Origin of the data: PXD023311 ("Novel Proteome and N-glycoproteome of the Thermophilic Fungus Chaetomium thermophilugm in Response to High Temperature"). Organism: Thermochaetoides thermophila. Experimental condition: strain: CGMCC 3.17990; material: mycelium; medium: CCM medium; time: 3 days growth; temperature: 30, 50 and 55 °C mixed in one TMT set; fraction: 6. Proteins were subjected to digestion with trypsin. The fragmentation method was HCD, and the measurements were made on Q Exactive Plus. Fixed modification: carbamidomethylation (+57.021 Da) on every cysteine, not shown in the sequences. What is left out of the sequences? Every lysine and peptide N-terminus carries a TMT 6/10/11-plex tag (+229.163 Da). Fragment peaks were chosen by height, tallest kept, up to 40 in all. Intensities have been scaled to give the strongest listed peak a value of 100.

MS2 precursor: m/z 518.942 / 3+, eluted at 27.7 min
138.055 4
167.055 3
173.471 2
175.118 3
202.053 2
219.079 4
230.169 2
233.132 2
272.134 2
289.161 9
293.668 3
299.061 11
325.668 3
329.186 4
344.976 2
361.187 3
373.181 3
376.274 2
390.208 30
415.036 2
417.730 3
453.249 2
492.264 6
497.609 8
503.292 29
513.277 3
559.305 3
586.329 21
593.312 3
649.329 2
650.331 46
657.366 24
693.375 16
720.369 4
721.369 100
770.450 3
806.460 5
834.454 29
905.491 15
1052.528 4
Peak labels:
721.369	b5
650.331	b4
390.208	y4
503.292	y5
834.454	b6
657.366	y7-CH4SO
586.329	y6-CH4SO
693.375	a5
905.491	b7
289.161	y3
497.609	prec-CH4SO³⁺
492.264	b2
806.460	a6
329.186	y7-CH4SO²⁺
219.079	AM(+15.99) internal
1052.528	b8
417.730	y8²⁺
373.181	y4-NH3
293.668	y6-CH4SO²⁺
361.187	y7²⁺
770.450	y8-CH4SO
593.312	b3
175.118	y1
325.668	y6²⁺
230.169	whole tag
272.134	y3-NH3
453.249	y9²⁺
Peptide: FDTGALAM(+15.99)ITGGR (99%)
Mods: oxidation on M8
Molecular formula: C64[13C]4H112N17[15N]O21S
Calculated mass: 1553.8075 Da
Matched intensity: 90%
Bond coverage: 10 of 12
Protein match: 40S ribosomal protein S4 (CTHT_0012920, G0S1A6)
Residues: 175-187